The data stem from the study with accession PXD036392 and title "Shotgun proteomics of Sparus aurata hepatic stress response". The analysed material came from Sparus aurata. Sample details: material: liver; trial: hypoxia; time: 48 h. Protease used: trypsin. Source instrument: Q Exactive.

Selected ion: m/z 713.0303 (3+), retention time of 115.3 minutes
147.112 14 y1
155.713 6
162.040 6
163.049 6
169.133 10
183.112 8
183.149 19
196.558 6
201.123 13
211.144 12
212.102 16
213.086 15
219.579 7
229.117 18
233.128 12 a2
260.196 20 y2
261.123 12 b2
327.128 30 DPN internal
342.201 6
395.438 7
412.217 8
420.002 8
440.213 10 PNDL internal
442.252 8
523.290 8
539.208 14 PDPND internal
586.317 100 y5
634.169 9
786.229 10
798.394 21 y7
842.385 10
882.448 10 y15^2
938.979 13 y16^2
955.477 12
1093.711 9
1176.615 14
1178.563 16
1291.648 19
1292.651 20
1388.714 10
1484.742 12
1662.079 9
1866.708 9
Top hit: YPLAVRPFYTMPDPNDLK - 0.90
Molecular formula: C100H149N23O27S
Precursor mass error: -1.1 ppm
Bonds covered: 6 of 17
Taxon: Sparus aurata
Precursor neutral mass: 2136.069 Da
Order not shown by the fragments: Y1-P2, A4-M11, P12-D13, P14-D16